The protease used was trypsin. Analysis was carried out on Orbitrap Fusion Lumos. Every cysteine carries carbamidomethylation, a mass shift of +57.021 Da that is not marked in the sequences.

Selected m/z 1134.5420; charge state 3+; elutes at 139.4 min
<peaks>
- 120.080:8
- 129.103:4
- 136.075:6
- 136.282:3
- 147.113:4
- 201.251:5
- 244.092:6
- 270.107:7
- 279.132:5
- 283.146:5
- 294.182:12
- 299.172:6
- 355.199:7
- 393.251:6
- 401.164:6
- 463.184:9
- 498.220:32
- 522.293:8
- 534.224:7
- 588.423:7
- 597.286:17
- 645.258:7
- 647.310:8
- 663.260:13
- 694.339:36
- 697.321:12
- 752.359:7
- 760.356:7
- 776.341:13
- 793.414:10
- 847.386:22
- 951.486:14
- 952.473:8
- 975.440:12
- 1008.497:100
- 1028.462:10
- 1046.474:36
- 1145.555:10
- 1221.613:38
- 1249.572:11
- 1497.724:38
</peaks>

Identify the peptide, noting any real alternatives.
{"EDFAEALAQAVPDGIDVYFENVGGTVGDEVFK": "98%"}

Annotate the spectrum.
- imm(F), 120.080
- y1-18, 129.103
- imm(Y), 136.075
- y1, 147.113
- int EN, 244.092
- int PDG, 270.107
- y2, 294.182
- int QAV, 299.172
- y3, 393.251
- b4, 463.184
- int PDGID, 498.220
- y4, 522.293
- int PDGIDV, 597.286
- b6-18, 645.258
- b6, 663.260
- y6, 694.339
- b7, 776.341
- y7, 793.414
- b8, 847.386
- y9, 951.486
- b9, 975.440
- y10, 1008.497
- b10-18, 1028.462
- b10, 1046.474
- b11, 1145.555
- y12, 1221.613
- y14, 1497.724